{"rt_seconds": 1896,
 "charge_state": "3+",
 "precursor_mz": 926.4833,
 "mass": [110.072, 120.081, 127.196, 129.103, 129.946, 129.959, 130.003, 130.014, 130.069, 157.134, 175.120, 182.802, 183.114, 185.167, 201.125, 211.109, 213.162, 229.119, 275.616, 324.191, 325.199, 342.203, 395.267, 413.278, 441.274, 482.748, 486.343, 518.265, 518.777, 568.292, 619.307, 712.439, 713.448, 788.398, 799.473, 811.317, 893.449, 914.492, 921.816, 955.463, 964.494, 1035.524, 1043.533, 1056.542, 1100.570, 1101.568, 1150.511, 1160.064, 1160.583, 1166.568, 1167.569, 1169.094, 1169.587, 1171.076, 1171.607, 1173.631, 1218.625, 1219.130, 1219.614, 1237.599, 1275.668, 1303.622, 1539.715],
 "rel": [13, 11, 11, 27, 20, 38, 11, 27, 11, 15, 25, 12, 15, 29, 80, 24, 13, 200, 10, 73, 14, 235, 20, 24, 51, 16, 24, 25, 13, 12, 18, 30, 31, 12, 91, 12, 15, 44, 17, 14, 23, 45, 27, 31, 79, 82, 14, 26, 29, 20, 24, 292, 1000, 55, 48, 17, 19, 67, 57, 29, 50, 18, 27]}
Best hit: EVLVPEANRPEVAAMAGEDSPEVLVR 90%
Mods: none
Molecular formula: C119H197N33O41S
Monoisotopic mass: 2776.4065 Da
Intensity explained: 44%
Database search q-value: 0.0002
Protein: endopeptidase La (C3Y92_15605, A0A4P6HMW2)
Measured neutral mass: 2776.428 Da
Stretches of unproven order: E1-V2, P5-M15, P21-E22, V23-V25
What each peak is: {"y1+": 175.120, "internal VL-CO": 185.167, "a2+": 201.125, "b2-H2O+": 211.109, "internal VL": 213.162, "b2+": 229.119, "b3-H2O+": 324.191, "b3+": 342.203, "a4+": 413.278, "b4+": 441.274, "y4+": 486.343, "internal PEANR": 568.292, "y6+": 712.439, "y7+": 799.473, "y8+": 914.492, "y9+": 1043.533, "y10+": 1100.570, "y10+ isotope": 1101.568, "y22-NH3++": 1160.583, "y22++": 1169.094, "y11+": 1171.607, "y23++": 1218.625}

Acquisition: Sample conditions: material: cells; genotype: wild type; treatment: electron donor: methanol; dose: 20 mM; medium: sulfate basal medium with cobalt and vitamin B12; time: mid-exponential phase. Digestion enzyme: trypsin. How were the spectra acquired? On Orbitrap Exploris 480, using HCD.